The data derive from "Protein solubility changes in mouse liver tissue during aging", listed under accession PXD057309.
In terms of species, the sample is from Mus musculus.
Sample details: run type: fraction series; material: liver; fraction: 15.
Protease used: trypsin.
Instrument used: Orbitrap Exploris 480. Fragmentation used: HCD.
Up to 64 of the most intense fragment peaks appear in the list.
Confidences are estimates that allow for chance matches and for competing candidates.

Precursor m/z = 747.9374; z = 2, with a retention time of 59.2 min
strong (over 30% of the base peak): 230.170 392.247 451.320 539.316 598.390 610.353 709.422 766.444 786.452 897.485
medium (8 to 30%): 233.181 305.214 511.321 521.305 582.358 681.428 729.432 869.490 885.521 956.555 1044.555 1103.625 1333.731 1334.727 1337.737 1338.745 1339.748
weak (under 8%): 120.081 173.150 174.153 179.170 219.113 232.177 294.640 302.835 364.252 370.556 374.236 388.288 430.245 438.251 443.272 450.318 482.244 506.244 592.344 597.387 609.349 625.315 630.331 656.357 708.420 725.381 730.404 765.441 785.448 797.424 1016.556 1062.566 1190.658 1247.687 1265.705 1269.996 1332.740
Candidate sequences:
* [+304.2071]-SFAVGMFK[+304.2071] (high, 99%)
Modifications: a TMTpro tag on the N-terminus and a TMTpro tag on K8; Precursor error: +2.7 ppm; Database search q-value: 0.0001; Protein match: Very long-chain specific acyl-CoA dehydrogenase, mitochondrial (Acadvl, P50544); Position in protein: 73-80
What each peak is:
ion	m/z
F immonium	120.081
int(FA)	219.113
cleaved tag	305.214
a_1	364.252
b_1	392.247
y_1	451.320
a_2	511.321
b_2-18	521.305
b_2	539.316
a_3	582.358
b_3-18	592.344
y_2	598.390
b_3	610.353
a_4	681.428
b_4	709.422
y_3	729.432
b_5	766.444
y_4	786.452
a_6	869.490
y_5	885.521
b_6	897.485
y_6	956.555
a_7	1016.556
b_7	1044.555
y_7	1103.625